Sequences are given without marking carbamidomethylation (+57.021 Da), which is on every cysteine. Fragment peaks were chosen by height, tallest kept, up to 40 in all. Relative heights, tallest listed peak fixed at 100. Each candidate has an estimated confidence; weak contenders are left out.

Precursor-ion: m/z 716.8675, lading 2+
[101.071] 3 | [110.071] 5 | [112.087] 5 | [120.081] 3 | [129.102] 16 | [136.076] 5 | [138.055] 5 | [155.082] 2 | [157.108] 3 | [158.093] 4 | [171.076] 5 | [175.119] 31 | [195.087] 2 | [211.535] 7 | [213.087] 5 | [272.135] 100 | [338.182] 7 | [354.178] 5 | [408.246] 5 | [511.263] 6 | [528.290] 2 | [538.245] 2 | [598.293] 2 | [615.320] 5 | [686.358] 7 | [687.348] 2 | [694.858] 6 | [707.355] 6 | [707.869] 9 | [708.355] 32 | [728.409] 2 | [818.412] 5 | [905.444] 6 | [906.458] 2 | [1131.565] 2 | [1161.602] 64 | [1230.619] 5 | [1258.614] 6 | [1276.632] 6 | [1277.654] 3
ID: RN(deam)ANTFISPQQR, confident
Mods: deamidation on N2; Error: -1.0 ppm; Explained intensity: 76%; Backbone bonds with an ion: 6 of 11; Protein match: Matrix Gla protein (MGP, P08493); Residues: 38-49; Neutral mass: 1431.720 Da; Order not shown by the fragments: A3-F6, P9-Q11
Explained peaks: 175.119: y1; 528.290: y4; 615.320: y5; 728.409: y6; 1161.602: y10; 1276.632: y11; 272.135: b2; 818.412: b7; 905.444: b8; 1258.614: b11; 157.108: y1-H2O; 158.093: y1-NH3; 511.263: y4-NH3; 598.293: y5-NH3; 1230.619: a11; 707.869: p-H2O^2; 708.355: p-NH3^2; 354.178: internal PQQ; 101.071: immonium Q; 112.087: immonium R-NH3; 120.081: immonium F

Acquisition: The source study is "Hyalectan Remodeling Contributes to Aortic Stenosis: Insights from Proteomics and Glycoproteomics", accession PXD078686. The sample under study is from Homo sapiens. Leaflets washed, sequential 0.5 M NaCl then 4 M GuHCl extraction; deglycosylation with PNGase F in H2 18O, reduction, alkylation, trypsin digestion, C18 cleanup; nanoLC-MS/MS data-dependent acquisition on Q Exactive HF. Experimental condition: material: aortic valve leaflet; extract: 4 M guanidine hydrochloride extract (core matrisome), deglycosylated. Protease for the digest: trypsin. Fragmentation by HCD; spectra measured on Q Exactive HF.